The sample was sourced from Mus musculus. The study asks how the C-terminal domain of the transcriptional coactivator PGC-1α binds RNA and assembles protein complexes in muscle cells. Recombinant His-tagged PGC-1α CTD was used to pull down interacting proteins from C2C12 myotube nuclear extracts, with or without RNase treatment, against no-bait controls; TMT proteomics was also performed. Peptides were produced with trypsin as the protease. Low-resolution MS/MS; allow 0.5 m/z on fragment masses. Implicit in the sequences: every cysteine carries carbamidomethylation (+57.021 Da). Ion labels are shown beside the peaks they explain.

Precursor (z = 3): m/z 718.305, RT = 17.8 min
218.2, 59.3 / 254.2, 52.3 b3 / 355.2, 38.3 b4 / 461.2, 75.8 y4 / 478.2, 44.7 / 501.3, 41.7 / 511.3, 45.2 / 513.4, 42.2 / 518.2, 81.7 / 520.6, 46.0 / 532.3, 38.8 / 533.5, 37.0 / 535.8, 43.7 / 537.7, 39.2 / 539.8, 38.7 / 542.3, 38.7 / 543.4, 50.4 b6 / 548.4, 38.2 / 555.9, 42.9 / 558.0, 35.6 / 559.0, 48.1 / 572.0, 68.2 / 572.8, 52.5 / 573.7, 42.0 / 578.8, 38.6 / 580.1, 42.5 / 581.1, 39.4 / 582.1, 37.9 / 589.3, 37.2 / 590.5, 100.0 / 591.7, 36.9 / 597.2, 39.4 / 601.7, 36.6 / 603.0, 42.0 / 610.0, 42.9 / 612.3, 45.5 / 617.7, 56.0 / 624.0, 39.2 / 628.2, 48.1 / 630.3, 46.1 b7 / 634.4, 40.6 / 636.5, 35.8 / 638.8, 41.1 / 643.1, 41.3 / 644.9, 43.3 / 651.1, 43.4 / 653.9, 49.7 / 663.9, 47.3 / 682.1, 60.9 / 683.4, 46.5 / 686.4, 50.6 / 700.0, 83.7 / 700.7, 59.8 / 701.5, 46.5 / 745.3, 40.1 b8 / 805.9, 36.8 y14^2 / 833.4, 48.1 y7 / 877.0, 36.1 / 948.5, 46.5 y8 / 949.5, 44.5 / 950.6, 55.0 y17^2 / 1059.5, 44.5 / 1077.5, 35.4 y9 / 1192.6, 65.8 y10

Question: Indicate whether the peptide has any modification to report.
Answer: No reportable modification.

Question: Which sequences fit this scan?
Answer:
- PGVTSTSDSEDEDDQEGEKK (99%)

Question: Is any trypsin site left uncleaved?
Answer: 1: after K19.

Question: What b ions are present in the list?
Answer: b3, b4, b6, b7 and b8.